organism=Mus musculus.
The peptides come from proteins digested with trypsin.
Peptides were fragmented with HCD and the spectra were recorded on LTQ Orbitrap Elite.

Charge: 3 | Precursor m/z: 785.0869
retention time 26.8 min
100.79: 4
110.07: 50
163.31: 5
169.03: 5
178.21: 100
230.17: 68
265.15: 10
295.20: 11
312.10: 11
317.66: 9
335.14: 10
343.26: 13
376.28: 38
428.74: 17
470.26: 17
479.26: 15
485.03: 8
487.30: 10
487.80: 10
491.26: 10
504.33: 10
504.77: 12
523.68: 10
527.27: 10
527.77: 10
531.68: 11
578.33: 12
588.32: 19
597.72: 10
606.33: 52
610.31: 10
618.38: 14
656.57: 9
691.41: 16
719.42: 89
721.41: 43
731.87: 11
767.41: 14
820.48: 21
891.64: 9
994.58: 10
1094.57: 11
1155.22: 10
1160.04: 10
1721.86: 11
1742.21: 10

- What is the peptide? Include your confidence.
  (+229.16)-STSTLHTNM(+15.99)TTLTTNQK(+229.16)
Probability correct: 0.99
Other contenders: nothing close

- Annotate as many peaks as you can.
  110.07: Imm-H
230.17: intact tag
376.28: y1
428.74: b6++
470.26: b7-H2O++
479.26: b7++
504.33: y2
527.77: b8-NH3++
578.33: a4
588.32: b4-H2O
606.33: b4
618.38: y3
719.42: b5
820.48: y5

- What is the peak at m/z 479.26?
  Ion: b7++. m/z: 479.26. Corresponds to the first 7 residues (STSTLHT), charge 2+.

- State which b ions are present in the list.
  b4, b5, b6 and b7.